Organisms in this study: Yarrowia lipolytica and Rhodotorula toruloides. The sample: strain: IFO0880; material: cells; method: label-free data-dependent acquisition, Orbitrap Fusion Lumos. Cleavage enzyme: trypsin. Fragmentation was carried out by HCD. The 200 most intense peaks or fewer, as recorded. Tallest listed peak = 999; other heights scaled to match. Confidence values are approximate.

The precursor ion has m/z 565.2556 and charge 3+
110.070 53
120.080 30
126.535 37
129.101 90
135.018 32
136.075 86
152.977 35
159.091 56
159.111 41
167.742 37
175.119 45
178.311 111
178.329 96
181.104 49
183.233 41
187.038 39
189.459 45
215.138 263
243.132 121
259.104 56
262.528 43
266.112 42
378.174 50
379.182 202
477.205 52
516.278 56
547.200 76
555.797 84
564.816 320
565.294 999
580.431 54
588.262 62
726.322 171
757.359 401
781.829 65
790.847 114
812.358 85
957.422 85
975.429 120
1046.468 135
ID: LESGNFAW(diox)GSEHATR
Conf.: uncertain
Interpreted peaks:
110.07 H immonium
120.08 F immonium
159.09 W immonium
175.12 y1
215.14 a2
243.13 b2
259.10 internal SGN
379.18 y7++
588.26 y10-H2O++
726.32 y13++
757.36 y7
781.83 y14-H2O++
790.85 y14++
957.42 y8-H2O
975.43 y8
1046.47 y9